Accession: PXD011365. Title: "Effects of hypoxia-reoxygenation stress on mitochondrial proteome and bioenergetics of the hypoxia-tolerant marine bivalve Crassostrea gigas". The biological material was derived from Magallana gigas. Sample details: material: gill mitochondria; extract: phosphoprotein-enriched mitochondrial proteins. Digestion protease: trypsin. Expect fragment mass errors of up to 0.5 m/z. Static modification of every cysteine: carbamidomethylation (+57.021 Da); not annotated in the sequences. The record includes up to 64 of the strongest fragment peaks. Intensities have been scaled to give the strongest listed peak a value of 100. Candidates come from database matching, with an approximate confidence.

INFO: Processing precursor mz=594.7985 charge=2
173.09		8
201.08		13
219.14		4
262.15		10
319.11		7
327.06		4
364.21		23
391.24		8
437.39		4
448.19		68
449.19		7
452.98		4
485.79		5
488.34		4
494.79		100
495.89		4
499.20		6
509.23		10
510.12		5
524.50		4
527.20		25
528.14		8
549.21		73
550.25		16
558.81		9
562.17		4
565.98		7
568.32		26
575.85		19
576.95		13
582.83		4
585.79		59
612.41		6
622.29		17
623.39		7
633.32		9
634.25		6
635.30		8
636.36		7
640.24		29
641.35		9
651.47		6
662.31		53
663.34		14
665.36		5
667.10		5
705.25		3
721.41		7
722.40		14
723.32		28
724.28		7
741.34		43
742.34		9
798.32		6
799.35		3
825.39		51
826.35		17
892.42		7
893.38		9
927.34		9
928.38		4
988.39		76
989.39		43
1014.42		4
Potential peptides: {"SIYYITGESR": "high"}
Elemental formula: C53H81N13O18 | Calculated mass: 1187.5823 Da | Precursor error: +0.2 ppm | Matched intensity: 80% | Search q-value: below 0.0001
Fragment annotation: 173.09 (a2); 201.08 (b2); 262.15 (y2); 364.21 (b3); 391.24 (y3); 448.19 (y4); 449.19 (y4 isotope); 494.79 (y8++); 499.20 (a4); 509.23 (b4-H2O); 527.20 (b4); 528.14 (b4 isotope); 549.21 (y5); 550.25 (y5 isotope); 585.79 (precursor-H2O++); 622.29 (b5-H2O); 623.39 (b5-H2O isotope); 640.24 (b5); 641.35 (b5 isotope); 662.31 (y6); 663.34 (y6 isotope); 723.32 (b6-H2O); 724.28 (b6-H2O isotope); 741.34 (b6); 742.34 (b6 isotope); 798.32 (b7); 799.35 (b7 isotope); 825.39 (y7); 826.35 (y7 isotope); 927.34 (b8); 928.38 (b8 isotope); 988.39 (y8); 989.39 (y8 isotope); 1014.42 (b9)